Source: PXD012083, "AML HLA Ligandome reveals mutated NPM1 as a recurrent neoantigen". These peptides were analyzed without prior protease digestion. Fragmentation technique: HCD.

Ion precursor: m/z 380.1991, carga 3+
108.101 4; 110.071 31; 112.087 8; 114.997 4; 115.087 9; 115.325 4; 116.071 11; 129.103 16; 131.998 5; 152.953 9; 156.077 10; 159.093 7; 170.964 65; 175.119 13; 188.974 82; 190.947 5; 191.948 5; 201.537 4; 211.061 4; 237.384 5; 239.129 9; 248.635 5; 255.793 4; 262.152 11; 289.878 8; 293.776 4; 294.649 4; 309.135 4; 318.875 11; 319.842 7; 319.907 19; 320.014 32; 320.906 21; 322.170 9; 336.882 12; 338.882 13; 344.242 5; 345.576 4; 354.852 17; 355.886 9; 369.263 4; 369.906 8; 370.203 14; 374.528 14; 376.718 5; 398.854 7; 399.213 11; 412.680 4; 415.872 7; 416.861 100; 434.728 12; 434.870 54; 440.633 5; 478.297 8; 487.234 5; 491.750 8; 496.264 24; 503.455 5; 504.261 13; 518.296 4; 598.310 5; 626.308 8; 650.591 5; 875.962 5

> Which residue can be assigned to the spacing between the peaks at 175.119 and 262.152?
Taking the difference yields 87.033, in agreement with serine (S), residue mass 87.032.

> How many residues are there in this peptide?
Peptide length = 10 residues.

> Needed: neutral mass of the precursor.
It is 1137.575 Da, since (m/z − 1.00728) × 3 gives that value.

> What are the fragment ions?
ion	m/z
y1	175.119
y2	262.152
y3	399.213
y4	496.264
y4++	248.635
y6++	370.203
y7++	434.728
b5	487.234
b6++	322.170
y8-NH3++	504.261
b6-NH3	626.308
precursor-NH3+++	374.528
Imm-H	110.071
Imm-R-NH3	112.087

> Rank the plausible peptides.
GGRESRPHSR
Chance of being right: 0.99
Other contenders: n/a

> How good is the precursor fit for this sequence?
+0.3 ppm, based on a calculated m/z of 380.1990.

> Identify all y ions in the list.
y1, y2, y3, y4, y6 and y7.

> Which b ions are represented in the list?
b5 and b6.